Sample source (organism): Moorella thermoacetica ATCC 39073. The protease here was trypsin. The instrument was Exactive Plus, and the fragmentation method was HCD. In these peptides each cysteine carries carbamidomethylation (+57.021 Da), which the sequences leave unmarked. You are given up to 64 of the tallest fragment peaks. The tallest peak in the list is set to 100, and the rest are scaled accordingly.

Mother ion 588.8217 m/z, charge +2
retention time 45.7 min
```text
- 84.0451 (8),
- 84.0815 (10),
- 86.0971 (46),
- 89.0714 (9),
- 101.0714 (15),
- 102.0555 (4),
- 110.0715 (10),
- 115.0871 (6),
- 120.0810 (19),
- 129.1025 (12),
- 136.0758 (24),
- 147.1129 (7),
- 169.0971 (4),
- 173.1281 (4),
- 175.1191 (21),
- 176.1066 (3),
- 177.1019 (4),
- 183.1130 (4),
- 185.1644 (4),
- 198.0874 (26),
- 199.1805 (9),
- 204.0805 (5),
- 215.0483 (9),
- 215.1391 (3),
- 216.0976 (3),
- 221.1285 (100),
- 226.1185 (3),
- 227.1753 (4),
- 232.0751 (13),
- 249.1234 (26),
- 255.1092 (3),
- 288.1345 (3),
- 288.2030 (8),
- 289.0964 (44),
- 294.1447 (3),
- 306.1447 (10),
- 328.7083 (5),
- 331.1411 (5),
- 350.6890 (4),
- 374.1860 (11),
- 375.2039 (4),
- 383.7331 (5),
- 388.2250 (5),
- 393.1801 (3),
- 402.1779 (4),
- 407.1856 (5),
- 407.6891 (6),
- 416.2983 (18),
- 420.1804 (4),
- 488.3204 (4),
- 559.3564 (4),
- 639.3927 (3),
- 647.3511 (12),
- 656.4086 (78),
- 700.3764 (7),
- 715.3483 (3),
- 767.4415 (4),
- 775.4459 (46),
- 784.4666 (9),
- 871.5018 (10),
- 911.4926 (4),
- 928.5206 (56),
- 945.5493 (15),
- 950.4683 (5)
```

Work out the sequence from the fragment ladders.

Since the precursor at m/z 588.8217 has charge 2+, its neutral mass is 1175.629 Da.

y-ion ladder, read starting at the C-terminus, from H2O plus a proton (19.018):
y1 175.1191: +156.1013 = R
y2 288.2030: +113.0839 = L/I
y4 488.3204: +200.1174 = a gap that may be L/I + S, or T + V (this step gives no order)
y5 559.3564: +71.0360 = A
y6 656.4086: +97.0522 = P
y7 784.4666: +128.0580 = Q
y8 871.5018: +87.0352 = S
y9 928.5206: +57.0188 = G
MH+ - last y ion: 248.12 = a gap that may be F + T (this step gives no order)

The b series goes from the N-terminus, and its starting value is a proton (1.007):
b2 249.1234: +248.1161 = a gap that may be F + T (this step gives no order)
b3 306.1447: +57.0213 = G
b4 393.1801: +87.0354 = S

Combined: [gap 248.1161]GSQPA[gap 200.1174]LR. These steps give only the mass of each gap. L stands for leucine or isoleucine, which have the same mass.

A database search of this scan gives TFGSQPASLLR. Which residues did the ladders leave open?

- TF: calculated 248.116, observed 248.1161
- SL: calculated 200.116, observed 200.1174
Calculated mass 1175.630 Da; observed 1175.629 Da.

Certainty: 99%
Fragment assignments: y1 175.1191, y2 288.2030, y4 488.3204, y5 559.3564, y6 656.4086, y6^2+ 328.7083, y7 784.4666, y8 871.5018, y9 928.5206, b2 249.1234, b3 306.1447, b4 393.1801, y7-NH3 767.4415, y7-H2O^2+ 383.7331, y9-NH3 911.4926, b3-H2O 288.1345, a2 221.1285, int. PA 169.0971, int. SQ-H2O 198.0874, int. LL-CO 199.1805, int. SQ 216.0976, int. QP 226.1185, int. LL 227.1753, Imm-Q-NH3 84.0451, Imm-L/I 86.0971, Imm-Q 101.0714, Imm-F 120.0810